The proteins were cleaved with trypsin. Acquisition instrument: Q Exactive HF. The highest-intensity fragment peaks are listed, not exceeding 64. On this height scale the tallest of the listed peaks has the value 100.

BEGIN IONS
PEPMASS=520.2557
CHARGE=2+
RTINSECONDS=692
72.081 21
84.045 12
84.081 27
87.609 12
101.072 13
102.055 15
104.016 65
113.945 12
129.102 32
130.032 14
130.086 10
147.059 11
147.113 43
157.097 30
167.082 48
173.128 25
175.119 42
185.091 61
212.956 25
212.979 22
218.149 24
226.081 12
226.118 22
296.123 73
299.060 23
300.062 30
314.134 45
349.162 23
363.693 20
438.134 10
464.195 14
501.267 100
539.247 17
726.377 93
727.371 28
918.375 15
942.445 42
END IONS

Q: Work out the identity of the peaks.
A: y1 +K (147.113), y2 +A (218.149), y5 +PGE (501.267), y7 +PQ (726.377), y7++ (363.693), y9 +SE (942.445), b2 +PS (185.091), b3 +E (314.134), b5 +PQ (539.247), y1-H2O (129.102), y1-NH3 (130.086), b2-H2O (167.082), b3-H2O (296.123), a2 (157.097), int(PQ) (226.118), E-H2O immonium (84.045), K-NH3 immonium (84.081), Q immonium (101.072), E immonium (102.055)

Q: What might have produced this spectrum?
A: PSEPQPGEAK
Est. probability: 0.99
Other candidates: none found

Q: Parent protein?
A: Carnitine O-palmitoyltransferase 1, muscle isoform (CPT1A, A0A3Q1M507), residues 370 to 379.

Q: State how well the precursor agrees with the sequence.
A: The error is -1.3 ppm, given a calculated m/z of 520.2564.

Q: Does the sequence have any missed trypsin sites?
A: No missed cleavages.

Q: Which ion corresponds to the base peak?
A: At m/z 501.267 the ion is y5, which denotes the last 5 residues (PGEAK), charge 1+.